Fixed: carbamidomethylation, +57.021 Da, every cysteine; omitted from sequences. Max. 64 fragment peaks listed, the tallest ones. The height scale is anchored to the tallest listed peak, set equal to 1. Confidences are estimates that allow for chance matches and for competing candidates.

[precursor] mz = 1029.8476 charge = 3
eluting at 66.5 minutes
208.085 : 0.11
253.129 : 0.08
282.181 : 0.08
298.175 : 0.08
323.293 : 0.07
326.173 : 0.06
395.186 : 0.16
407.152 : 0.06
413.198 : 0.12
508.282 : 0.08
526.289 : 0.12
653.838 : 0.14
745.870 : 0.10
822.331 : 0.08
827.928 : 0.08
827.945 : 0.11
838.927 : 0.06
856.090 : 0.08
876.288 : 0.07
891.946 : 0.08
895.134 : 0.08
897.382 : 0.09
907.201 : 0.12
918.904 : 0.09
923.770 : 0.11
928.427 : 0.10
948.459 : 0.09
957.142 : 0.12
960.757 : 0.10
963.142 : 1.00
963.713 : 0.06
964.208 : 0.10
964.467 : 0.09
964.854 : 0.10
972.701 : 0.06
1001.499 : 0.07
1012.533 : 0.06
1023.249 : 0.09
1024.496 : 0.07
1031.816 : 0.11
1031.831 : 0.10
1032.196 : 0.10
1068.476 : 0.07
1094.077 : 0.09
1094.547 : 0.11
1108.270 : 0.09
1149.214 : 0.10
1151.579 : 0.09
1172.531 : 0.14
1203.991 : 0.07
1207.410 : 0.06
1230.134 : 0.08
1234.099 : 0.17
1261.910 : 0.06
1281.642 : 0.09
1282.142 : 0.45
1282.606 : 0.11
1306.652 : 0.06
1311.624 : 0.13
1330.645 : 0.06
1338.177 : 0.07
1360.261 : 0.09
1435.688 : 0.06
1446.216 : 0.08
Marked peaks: {"1306.65": "y11", "653.84": "y11 2+", "891.95": "y15 2+", "1012.53": "y18 2+", "1094.08": "y19 2+", "1151.58": "y20 2+", "1281.64": "y22 2+", "1338.18": "y23 2+", "963.14": "y25 3+", "298.18": "b3", "413.20": "b4", "526.29": "b5", "948.46": "b17 2+", "1234.10": "b22 2+", "1435.69": "y25-NH3 2+", "395.19": "b4-H2O", "508.28": "b5-H2O", "1282.14": "b23-NH3 2+", "326.17": "LPD internal"}
Assignment: SLPDLPYDYGALEPHINAQIMQLHHSK [fairly confident]
Calculated monoisotopic mass: 3086.5284 Da | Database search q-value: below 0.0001 | Protein match: Superoxide dismutase [Mn], mitochondrial (SOD2, P04179) | Location: 27-53 | Neutral mass: 3086.521 Da | Termini: one end was not made by the enzyme | Residues the ladder does not order: S1-L2, P6-Y7, G10-L12, E13-I16, A18-Q22, L23-K27

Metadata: Sample: Homo sapiens. Experimental condition: material: esophagogastric junction tissue. Proteins were cut into peptides with trypsin. Note that the instrument was autoflex.